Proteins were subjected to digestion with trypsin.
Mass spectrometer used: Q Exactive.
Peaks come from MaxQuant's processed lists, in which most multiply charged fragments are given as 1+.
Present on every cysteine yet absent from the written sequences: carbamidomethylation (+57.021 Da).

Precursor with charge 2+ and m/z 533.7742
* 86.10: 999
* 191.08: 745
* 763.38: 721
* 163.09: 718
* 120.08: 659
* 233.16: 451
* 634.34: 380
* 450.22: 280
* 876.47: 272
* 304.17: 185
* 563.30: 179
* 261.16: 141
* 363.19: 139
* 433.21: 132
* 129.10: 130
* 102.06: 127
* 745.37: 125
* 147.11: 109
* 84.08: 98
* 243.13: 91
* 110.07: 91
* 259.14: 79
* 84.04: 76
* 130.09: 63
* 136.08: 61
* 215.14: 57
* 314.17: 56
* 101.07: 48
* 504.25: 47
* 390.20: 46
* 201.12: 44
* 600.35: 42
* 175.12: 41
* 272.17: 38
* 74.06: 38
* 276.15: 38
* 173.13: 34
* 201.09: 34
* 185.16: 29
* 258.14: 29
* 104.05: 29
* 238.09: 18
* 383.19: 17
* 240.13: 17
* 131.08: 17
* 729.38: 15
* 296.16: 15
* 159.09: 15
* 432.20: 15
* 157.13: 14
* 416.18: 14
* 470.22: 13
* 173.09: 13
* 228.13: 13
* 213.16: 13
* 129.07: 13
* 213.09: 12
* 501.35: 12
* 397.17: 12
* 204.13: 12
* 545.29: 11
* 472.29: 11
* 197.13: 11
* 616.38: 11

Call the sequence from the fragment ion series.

Neutral precursor mass: 1065.534 Da, from m/z 533.7742 at charge 2+.

y ions in order from the C-terminus, measured from water plus a proton (19.018):
y1 147.11: +128.09 = K
y2 276.15: +129.04 = E
y3 363.19: +87.04 = S
y4 450.22: +87.03 = S
y5 563.30: +113.08 = L/I
y6 634.34: +71.04 = A
y7 763.38: +129.04 = E
y8 876.47: +113.09 = L/I
How far from the last y ion to MH+? 190.07 = F with the terminal +43.01

b ladder, starting at 1.007 for a proton, read from the N-terminus:
b1 191.08: +190.07 = F with the terminal +43.01
b2 304.17: +113.09 = L/I
b3 433.21: +129.04 = E
b4 504.25: +71.04 = A

Spectrum assigned to [Carbamyl]-FIEALSSEK (calc. 1065.534 Da). These steps cannot tell L from I.

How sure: 0.90
Marked peaks: immonium E-H2O 84.04, immonium K-NH3 84.08, immonium L/I 86.10, immonium E 102.06, immonium F 120.08, y1-H2O 129.10, y1-NH3 130.09, y1 147.11, a1 163.09, EA-CO internal 173.09, LS-CO internal 173.13, b1 191.08, EA internal 201.09, LS internal 201.12, IE-CO internal 215.14, IE internal 243.13, y2-H2O 258.14, y2 276.15, IEA-H2O internal 296.16, b2 304.17, IEA internal 314.17, y3 363.19, y4-H2O 432.20, b3 433.21, y4 450.22, b4 504.25, y5-H2O 545.29, y5 563.30, y6 634.34, y7-H2O 745.37, y7 763.38, y8 876.47